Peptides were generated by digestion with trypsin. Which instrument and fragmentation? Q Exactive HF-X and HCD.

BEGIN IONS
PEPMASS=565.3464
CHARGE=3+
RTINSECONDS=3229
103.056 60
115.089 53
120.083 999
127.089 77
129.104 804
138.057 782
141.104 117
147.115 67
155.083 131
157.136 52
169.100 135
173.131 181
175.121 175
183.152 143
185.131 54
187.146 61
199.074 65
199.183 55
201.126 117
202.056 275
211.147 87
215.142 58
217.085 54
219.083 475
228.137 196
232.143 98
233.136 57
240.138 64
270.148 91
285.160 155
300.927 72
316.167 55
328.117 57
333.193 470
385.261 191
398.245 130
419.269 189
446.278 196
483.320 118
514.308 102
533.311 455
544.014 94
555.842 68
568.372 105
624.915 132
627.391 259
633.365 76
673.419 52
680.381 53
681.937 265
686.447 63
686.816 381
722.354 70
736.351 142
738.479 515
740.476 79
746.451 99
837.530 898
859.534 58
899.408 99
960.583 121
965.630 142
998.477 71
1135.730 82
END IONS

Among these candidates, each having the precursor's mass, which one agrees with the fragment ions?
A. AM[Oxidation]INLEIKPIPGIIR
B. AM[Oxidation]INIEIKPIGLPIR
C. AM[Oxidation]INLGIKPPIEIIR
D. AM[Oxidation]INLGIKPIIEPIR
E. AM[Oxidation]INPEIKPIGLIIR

It's D: AM[Oxidation]INLGIKPIIEPIR.

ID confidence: 99%
Matched peaks:
ion	m/z
y1+	175.121
y3+	385.261
y4+	514.308
y5+	627.391
y6+	740.476
y7+	837.530
y7++	419.269
y8+	965.630
y8++	483.320
y10+	1135.730
y10++	568.372
y11++	624.915
y12++	681.937
y13++	738.479
b2+	219.083
y12-NH3++	673.419
b2-CH4SO+	155.083
precursor-CH4SO+++	544.014
NLG internal	285.160
INLG internal	398.245